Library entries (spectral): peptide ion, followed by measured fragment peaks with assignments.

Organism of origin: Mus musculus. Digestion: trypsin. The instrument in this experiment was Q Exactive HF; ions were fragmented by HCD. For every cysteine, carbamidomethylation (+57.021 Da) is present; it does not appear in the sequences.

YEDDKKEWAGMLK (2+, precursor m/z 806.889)
120.0809=10
129.1023=100 "y1-H2O"
130.0861=12 "y1-NH3"
136.0754=31 "immonium Y"
147.1127=29 "y1"
147.5657=4
159.0916=4 "immonium W"
173.3698=4
175.1188=13
183.1490=13
186.1237=9
187.1436=25
197.1286=6
211.1434=8
212.8616=9
215.1389=17
226.1192=5
240.1347=7
242.1848=9 "y2-H2O"
244.1300=7
254.1530=4
258.1436=8
260.1066=7 "internal-AGM"
260.1959=23 "y2"
265.1179=29 "a2"
270.2509=4
288.2023=5
293.1122=22 "b2"
336.1234=6
371.2324=6
375.0837=5
408.1380=7 "b3"
448.2581=13 "y4"
519.2963=13 "y5"
523.1686=11 "b4"
545.8072=10 "y9 2+"
548.2894=5
563.2751=8
603.3169=7 "y10 2+"
627.8364=13
639.2872=7
657.3903=8
660.8345=15 "y11 2+"
700.8745=21
705.3777=23 "y6"
717.3477=6
720.3331=11
725.3597=5 "y12 2+"
730.8210=5
733.8494=8
746.4008=7
755.4011=9
779.3584=10 "b6"
791.3959=7
797.3901=9
797.8878=14 "precursor-H2O 2+"
828.4337=5
834.4246=24 "y7"
835.4161=13
836.4051=6
857.5137=6
908.4128=6 "b7"
911.4800=8
947.4786=6
962.5202=27 "y8"
964.5039=6
991.4760=6
1017.5117=35
1040.5299=7
1059.5557=18
1064.5265=6
1088.5063=10
1090.5931=16 "y9"
1101.5291=9
1102.0477=5
1125.5449=9
1162.5846=43
1164.5839=11
1165.5383=5 "b9"
1175.5409=6
1189.5975=6
1190.6061=26
1320.6489=12 "y11"
1353.5557=9 "b11"
1433.6843=10
Match confidence: 99%

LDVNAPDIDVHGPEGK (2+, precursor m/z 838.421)
129.1024=42 "y1-H2O"
130.0862=5 "y1-NH3"
131.1175=7
132.0762=7
147.1119=7 "y1"
155.0919=10
175.1179=10
183.1115=5
199.1817=6
201.1220=9 "a2"
214.1174=9
218.1489=8
223.1532=13
229.1178=17 "b2"
238.1292=6
239.1126=16
240.0961=6
242.1483=10
243.1075=7
248.1122=10
249.0974=27
251.1487=11
253.0914=7
257.1231=12
266.1248=68
267.1187=6
274.1874=51
285.1543=6 "internal-VNA"
289.1610=6
303.9586=19
328.1841=6 "b3"
329.1445=7 "internal-DVN"
341.1417=9
344.1434=6 "internal-DID"
373.1670=6
376.1726=28
394.1801=13
400.1791=11 "internal-DVNA"
414.1966=9
442.2255=7 "b4"
477.2174=6
485.2671=6 "a5"
487.2502=18 "y5"
495.2306=13
496.2403=7 "b5-NH3"
513.2674=18 "b5"
555.2393=7
573.2498=7
582.2858=19 "y11 2+"
583.2630=6
590.2997=9
608.3077=13
618.3109=6
624.3105=18 "y6"
630.3201=6
653.3766=11
677.3203=10 "internal-PDIDVH"
683.2968=21
701.3002=10
708.2900=9
710.3275=10
723.3606=26
724.3534=13 "y14 2+"
726.2998=13
731.3438=6
734.3375=9
738.3362=14
739.8570=10
749.3497=6
776.3620=6
793.3796=8
794.3701=10
795.3633=11
803.3367=26
811.4011=16
820.3678=33
821.3729=57 "y8-NH3"
951.4872=6 "y9"
958.4937=6
1020.4945=17
1035.4601=9
1057.5560=7
1066.5144=8 "y10"
1137.0713=7
1137.5564=9
1145.5581=10 "y11-H2O"
1146.5441=6 "y11-NH3"
1163.2976=6
1163.5713=100 "y11"
1165.5579=11
1234.6104=16 "y12"
1235.5867=11
1322.6035=6
1348.6335=10 "y13"
1349.6201=9
1399.6545=10
1400.6849=39
1402.6686=7
1423.6805=15
1435.6831=7
Match confidence: 99%

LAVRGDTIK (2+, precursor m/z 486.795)
68.0362=1
69.0704=2
70.0655=4
72.0814=14 "immonium V"
74.0604=1 "immonium T"
77.1473=1
84.0450=4
84.0814=35 "immonium K-NH3"
86.0908=3
86.0969=100 "immonium L/I"
86.1020=1
86.1032=2
87.0554=1
101.0712=2
102.0552=6
104.2605=1
110.0716=3
111.2824=1
120.0807=1
129.1023=45 "y1-H2O"
129.3059=1
130.0864=61 "y1-NH3"
130.1037=2 "y1-H2O isotope"
136.0753=4
140.4412=1
143.1177=4 "internal-AV-CO"
147.1128=81 "y1"
147.1239=1
147.1266=1
150.8381=1
157.1336=12 "a2"
159.1118=2
160.2610=1
169.1532=2
171.1130=5 "internal-AV"
175.1184=5
185.1284=7 "b2"
187.1074=2
187.1443=5 "internal-TI-CO"
197.1281=3 "internal-TI-H2O"
211.1075=2
212.4763=4
215.1395=4 "internal-TI"
225.1216=2
228.1332=3
240.1321=2
242.1502=3
260.1966=7 "y2"
283.1425=2
288.2030=23
297.1543=3
303.9304=2
303.9662=2
343.2002=6
357.2004=2 "b7 2+"
361.2439=14 "y3"
368.1821=2
390.7409=3
399.7466=5
430.2556=5 "y8 2+"
440.2972=4 "b4"
445.4322=2
451.7421=2
458.2508=2
466.2415=5
477.7904=11 "precursor-H2O 2+"
612.3465=35 "b6"
613.3424=8
614.3372=2
632.3054=1
669.3749=9
685.3896=21
695.3856=9 "b7-H2O"
713.3939=41 "b7"
733.3798=3
744.3997=4
745.3914=2
754.4525=3
782.4521=6
788.4608=4 "y7"
793.3354=2
798.4803=20 "a8"
808.4758=3
826.4797=18 "b8"
842.4665=2 "y8-NH3"
859.5082=3
931.4839=2
Match confidence: 99%